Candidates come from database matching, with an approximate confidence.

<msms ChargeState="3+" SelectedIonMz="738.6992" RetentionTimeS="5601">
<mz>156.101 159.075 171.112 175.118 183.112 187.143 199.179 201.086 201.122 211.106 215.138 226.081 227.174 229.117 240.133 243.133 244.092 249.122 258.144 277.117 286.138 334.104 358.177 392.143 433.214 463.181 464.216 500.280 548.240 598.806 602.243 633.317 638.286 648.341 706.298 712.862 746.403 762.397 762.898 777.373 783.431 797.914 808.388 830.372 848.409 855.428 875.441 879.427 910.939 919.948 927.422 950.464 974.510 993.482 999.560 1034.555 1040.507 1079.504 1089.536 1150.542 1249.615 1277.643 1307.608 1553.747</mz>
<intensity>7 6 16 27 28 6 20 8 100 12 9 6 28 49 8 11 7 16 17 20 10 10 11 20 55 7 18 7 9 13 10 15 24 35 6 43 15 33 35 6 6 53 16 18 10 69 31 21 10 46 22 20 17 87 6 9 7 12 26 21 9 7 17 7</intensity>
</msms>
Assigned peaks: 171.112 internal AV, 175.118 y1+, 201.122 a2+, 211.106 b2-H2O+, 229.117 b2+, 244.092 internal QN[+0.9840], 249.122 internal FE-CO, 277.117 internal FE, 286.138 internal DAV, 358.177 b3-H2O+, 392.143 internal FED, 433.214 y4+, 463.181 internal FEDA, 464.216 y9++, 548.240 y5+, 598.806 y11++, 602.243 b5-H2O+, 648.341 y12++, 712.862 y13++, 762.397 y14++, 762.898 y14++ 13C, 797.914 y15++, 830.372 y8+, 855.428 y16++, 910.939 b17-H2O++, 919.948 b17++, 927.422 y9+, 993.482 y18++, 1040.507 y10+
Possible sequences:
1. EVFEDAVEVRLPPGQN[+0.9840]GSNR - 98%
Modified residues: deamidation on N16; Cleavages seen: 14 of 19; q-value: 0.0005; Source protein: Nucleolin (ncl, A0A671Z3U5); Position in protein: 376-395; Protein's organism: Sparus aurata; Precursor neutral mass: 2213.076 Da

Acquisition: This one is from Sparus aurata. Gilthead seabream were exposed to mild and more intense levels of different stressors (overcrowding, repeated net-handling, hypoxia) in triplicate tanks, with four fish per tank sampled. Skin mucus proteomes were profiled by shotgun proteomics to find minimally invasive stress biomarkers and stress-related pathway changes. Sample details: material: skin mucus; treatment: hypoxia. Digest: trypsin. Instrument of acquisition: Q Exactive.